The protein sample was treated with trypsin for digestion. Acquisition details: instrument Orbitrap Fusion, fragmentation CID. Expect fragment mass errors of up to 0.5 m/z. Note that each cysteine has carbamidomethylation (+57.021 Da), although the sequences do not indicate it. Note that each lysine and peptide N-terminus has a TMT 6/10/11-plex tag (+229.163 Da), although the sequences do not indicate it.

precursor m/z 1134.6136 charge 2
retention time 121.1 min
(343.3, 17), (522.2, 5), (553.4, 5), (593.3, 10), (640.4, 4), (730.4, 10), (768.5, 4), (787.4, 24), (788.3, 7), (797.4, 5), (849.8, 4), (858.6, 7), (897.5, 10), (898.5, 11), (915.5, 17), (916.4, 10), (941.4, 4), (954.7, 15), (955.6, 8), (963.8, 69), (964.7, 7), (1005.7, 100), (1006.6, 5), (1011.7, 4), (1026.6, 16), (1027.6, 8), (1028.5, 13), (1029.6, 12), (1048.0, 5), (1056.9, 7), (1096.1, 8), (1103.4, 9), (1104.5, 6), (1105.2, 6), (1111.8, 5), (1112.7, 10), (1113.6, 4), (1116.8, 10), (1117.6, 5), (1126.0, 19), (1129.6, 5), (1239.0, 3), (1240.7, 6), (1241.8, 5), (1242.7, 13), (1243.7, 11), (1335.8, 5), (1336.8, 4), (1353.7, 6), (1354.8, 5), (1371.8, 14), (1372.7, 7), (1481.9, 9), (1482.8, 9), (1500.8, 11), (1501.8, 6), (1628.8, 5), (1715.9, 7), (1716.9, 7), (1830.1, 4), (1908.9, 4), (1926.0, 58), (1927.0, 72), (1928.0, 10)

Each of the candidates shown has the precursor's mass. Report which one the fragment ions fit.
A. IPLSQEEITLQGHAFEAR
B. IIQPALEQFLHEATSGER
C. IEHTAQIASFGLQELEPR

Option A.

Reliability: firm, 99%
Assignments: 343.3 (b1); 522.2 (y4); 553.4 (b3); 593.3 (y5); 640.4 (b4); 730.4 (y6); 768.5 (b5); 787.4 (y7); 788.3 (y7 isotope); 858.6 (y15 2+); 897.5 (b6); 898.5 (y8-NH3); 915.5 (y8); 916.4 (y8 isotope); 954.7 (y17-H2O 2+); 963.8 (y17 2+); 1026.6 (b7); 1027.6 (b7 isotope); 1028.5 (y9); 1111.8 (a8); 1126.0 (prec-H2O 2+); 1129.6 (y10); 1240.7 (b9); 1241.8 (b9 isotope); 1242.7 (y11); 1243.7 (y11 isotope); 1335.8 (b10-H2O); 1371.8 (y12); 1372.7 (y12 isotope); 1481.9 (b11); 1482.8 (y13-H2O); 1500.8 (y13); 1501.8 (y13 isotope); 1628.8 (y14); 1715.9 (y15); 1716.9 (y15 isotope); 1926.0 (y17); 1927.0 (y17 isotope)